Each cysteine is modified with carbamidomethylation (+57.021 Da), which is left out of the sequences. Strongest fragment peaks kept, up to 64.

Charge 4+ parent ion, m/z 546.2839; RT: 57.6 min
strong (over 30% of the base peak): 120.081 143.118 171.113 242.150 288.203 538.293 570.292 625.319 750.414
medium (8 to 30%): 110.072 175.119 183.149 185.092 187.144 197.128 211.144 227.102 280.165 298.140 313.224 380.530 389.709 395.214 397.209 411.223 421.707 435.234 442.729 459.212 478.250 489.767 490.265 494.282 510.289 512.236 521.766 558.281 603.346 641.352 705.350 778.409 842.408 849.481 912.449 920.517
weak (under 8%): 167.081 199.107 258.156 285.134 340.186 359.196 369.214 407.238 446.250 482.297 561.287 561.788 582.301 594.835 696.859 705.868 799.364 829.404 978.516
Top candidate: LPEAVDFGTLPSLHFVHM[Oxidation]R
Reliability: very high
PTMs: oxidation on M18; Elemental formula: C100H152N26O27S; Theoretical neutral mass: 2181.1041 Da; Precursor mass error: +1.1 ppm; Intensity explained: 67%; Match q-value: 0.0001; Species: Mus musculus; Precursor neutral mass: 2181.106 Da; Residues the ladder does not order: L1-P2, T9-L10, H17-M18
Interpreted peaks:
  175.119 y1 +R
  459.212 y3 +HM[Oxidation]
  558.281 y4 +V
  705.350 y5 +F
  842.408 y6 +H
  421.707 y6²⁺
  478.250 y7²⁺ +L
  521.766 y8²⁺ +S
  570.292 y9²⁺ +P
  380.530 y9³⁺
  705.868 y12²⁺ +GTL
  211.144 b2 +LP
  340.186 b3 +E
  411.223 b4 +A
  510.289 b5 +V
  625.319 b6 +D
  829.404 b8 +FG
  258.156 y2-CH4SO
  395.214 y3-CH4SO
  494.282 y4-CH4SO
  641.352 y5-CH4SO
  778.409 y6-CH4SO
  389.709 y6-CH4SO²⁺
  446.250 y7-CH4SO²⁺
  489.767 y8-CH4SO²⁺
  538.293 y9-CH4SO²⁺
  561.287 y9-H2O²⁺
  696.859 y12-H2O²⁺
  912.449 b9-H2O
  183.149 a2
  482.297 a5
  167.081 int PS-H2O
  185.092 int PS
  199.107 int PE-CO
  227.102 int PE
  285.134 int HF
  298.140 int PEA
  369.214 int GTLP
  397.209 int PEAV
  435.234 int PSLH
  512.236 int PEAVD
  582.301 int PSLHF
  110.072 H immonium
  120.081 F immonium
  561.788 y9-H2O²⁺ isotope
Another precursor seems to contribute: GLAVFISDIR [z=2] - b2 171.113, b3 242.150, y2 288.203, y4 490.265, y5 603.346, y6 750.414, y7 849.481, y8 920.517

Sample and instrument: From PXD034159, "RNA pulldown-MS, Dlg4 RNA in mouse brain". Species of origin: Mus musculus. Sample conditions: material: brain lysate; extract: RNA pulldown eluate (biotin elution). Proteolysis was carried out with trypsin. The measurements were made on Q Exactive HF.